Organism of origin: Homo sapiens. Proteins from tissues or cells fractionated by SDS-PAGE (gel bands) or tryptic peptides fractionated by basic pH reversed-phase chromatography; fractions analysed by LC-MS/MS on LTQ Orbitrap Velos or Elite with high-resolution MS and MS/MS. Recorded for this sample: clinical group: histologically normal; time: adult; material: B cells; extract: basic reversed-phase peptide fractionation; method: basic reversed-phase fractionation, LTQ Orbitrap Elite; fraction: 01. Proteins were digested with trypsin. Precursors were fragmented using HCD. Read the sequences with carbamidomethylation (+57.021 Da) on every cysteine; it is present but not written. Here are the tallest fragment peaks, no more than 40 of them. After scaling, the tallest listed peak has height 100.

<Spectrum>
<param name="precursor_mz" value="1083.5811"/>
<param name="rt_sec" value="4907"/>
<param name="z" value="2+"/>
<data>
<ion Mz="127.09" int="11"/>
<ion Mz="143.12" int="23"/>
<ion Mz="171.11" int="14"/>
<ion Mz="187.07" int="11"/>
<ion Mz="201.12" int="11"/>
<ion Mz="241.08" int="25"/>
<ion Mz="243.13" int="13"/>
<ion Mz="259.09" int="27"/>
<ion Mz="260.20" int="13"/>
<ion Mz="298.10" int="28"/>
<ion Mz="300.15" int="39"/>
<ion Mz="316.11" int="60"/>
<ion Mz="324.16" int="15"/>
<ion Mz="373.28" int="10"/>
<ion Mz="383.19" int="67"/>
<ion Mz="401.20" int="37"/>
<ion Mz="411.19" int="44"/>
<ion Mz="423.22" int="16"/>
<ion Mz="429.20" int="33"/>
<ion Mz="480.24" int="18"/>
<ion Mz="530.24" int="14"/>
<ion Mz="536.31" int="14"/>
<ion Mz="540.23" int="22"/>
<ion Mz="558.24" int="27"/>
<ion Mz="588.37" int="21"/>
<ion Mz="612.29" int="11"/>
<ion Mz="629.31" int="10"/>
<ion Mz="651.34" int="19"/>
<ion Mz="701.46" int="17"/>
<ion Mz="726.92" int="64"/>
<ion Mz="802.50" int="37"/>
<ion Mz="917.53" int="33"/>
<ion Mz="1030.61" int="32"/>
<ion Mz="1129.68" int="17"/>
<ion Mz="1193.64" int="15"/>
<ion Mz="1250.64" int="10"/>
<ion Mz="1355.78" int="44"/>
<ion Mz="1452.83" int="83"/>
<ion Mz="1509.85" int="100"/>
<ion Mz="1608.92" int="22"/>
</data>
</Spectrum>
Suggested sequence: EEGLEVGPPEVLDTLSQLLK
Certainty: high
Mods: none | Chemical formula: C96H160N22O34 | Calculated mass: 2165.1467 Da | Mass error: +0.4 ppm | Share of listed intensity explained: 93% | Species: Homo sapiens | Order taken from the database: P9-E10, S16-Q17, L19-K20
Annotation: 1509.85 -> y14; 1452.83 -> y13; 383.19 -> int(EVGP); 726.92 -> y13^2+; 316.11 -> b3; 1355.78 -> y12; 411.19 -> b4-H2O; 300.15 -> int(EGL); 401.20 -> a4; 802.50 -> y7; 917.53 -> y8; 429.20 -> b4; 1030.61 -> y9; 298.10 -> b3-H2O; 259.09 -> b2; 558.24 -> b5; 241.08 -> b2-H2O; 143.12 -> int(GL-CO); 1608.92 -> y15; 540.23 -> b5-H2O; 588.37 -> y5; 651.34 -> int(PPEVLD); 701.46 -> y6; 1129.68 -> y10; 423.22 -> int(PPEV); 324.16 -> int(PPE); 171.11 -> int(GL); 536.31 -> int(PPEVL); 530.24 -> a5; 260.20 -> y2; 243.13 -> int(LE); 187.07 -> int(EG); 201.12 -> int(LS); 373.28 -> y3